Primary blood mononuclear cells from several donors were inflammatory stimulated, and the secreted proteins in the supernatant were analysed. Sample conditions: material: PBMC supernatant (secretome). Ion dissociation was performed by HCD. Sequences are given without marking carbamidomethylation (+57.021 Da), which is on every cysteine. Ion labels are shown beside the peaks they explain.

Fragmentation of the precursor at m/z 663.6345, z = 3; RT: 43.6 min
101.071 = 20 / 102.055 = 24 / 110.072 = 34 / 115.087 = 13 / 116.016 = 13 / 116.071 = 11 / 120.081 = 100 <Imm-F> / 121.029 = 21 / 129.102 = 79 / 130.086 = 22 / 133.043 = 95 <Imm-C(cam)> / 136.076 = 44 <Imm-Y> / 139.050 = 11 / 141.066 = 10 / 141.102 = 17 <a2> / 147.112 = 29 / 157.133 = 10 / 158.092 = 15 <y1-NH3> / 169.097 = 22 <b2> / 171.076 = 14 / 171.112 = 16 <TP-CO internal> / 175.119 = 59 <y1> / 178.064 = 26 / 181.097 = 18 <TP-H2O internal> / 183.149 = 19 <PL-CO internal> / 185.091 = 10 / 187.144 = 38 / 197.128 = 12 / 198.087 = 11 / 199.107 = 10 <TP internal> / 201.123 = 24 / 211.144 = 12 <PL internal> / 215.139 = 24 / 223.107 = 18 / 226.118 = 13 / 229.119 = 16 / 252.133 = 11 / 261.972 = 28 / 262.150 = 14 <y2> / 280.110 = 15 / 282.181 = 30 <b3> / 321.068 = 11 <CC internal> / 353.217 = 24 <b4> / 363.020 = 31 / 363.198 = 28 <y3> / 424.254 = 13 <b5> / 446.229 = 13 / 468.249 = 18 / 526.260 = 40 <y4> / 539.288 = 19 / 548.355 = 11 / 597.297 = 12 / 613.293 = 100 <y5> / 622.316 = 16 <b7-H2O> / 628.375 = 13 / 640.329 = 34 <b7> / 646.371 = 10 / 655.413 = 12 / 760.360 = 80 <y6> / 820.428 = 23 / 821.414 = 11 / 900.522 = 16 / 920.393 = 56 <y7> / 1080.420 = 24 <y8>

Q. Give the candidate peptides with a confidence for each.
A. APLAADTPTACCFSYTSR - almost certain

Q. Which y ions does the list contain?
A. y1, y2, y3, y4, y5, y6, y7 and y8.

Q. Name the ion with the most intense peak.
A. At m/z 120.081: Imm-F, corresponding to the immonium ion of phenylalanine.

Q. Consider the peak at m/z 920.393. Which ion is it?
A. m/z 920.393 is identified as y7, representing the last 7 residues (CFSYTSR), charge 1+.

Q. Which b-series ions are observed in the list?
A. b2, b3, b4, b5 and b7.